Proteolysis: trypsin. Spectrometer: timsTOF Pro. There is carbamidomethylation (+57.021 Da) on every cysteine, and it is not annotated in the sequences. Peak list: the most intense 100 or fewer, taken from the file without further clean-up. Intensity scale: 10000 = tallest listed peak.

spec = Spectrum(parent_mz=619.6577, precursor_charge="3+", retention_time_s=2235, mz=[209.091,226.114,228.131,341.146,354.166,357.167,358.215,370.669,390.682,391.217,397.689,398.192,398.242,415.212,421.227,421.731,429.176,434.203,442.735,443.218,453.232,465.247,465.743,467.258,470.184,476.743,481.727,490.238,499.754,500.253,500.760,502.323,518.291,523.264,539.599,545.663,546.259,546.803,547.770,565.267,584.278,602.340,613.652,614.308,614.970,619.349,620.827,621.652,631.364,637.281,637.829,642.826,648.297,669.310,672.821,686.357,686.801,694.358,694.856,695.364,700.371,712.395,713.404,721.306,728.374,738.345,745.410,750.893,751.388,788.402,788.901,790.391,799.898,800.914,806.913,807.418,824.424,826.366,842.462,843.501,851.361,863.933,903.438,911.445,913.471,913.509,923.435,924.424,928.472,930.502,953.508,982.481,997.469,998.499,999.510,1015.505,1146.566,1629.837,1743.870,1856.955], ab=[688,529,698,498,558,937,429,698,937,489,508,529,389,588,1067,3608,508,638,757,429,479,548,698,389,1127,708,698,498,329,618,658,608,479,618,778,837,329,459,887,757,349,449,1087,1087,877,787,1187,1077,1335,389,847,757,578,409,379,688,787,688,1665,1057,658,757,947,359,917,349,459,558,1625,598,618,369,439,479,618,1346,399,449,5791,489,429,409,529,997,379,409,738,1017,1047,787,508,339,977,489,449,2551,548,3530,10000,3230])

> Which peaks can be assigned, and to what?
502.323 (y4+) | 631.364 (y5+) | 745.410 (y6+) | 842.462 (y7+) | 421.731 (y7++) | 465.247 (y8++) | 694.358 (y12++) | 750.893 (y13++) | 1629.837 (y14+) | 1743.870 (y15+) | 228.131 (b2+) | 712.395 (b6+) | 421.227 (b7++) | 928.472 (b8+) | 1015.505 (b9+) | 728.374 (y6-NH3+) | 998.499 (y9-H2O+) | 499.754 (y9-H2O++) | 500.253 (y9-NH3++) | 806.913 (y14-NH3++) | 863.933 (y15-NH3++) | 453.232 (b4-NH3+) | 824.424 (b7-NH3+) | 911.445 (b8-NH3+) | 547.770 (b10-H2O++) | 669.310 (b12-H2O++) | 790.391 (b14-H2O++) | 613.652 (precursor-H2O+++) | 1856.955 (precursor+) | 341.146 (internal PNE) | 470.184 (internal PNEE) | 500.760 (y9-NH3++ isotope) | 999.510 (y9-H2O+ isotope)

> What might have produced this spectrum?
#1 INELNKESSPNEELIK, firm, 99%

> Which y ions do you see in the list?
y4, y5, y6, y7, y8, y12, y13, y14 and y15.

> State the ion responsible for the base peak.
The annotation at m/z 1743.870 is y15+, which stands for the last 15 residues (NELNKESSPNEELIK), charge 1+.

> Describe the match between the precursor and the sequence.
The error is -0.8 ppm relative to the theoretical m/z of 619.6582.

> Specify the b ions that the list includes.
b2, b6, b7, b8 and b9.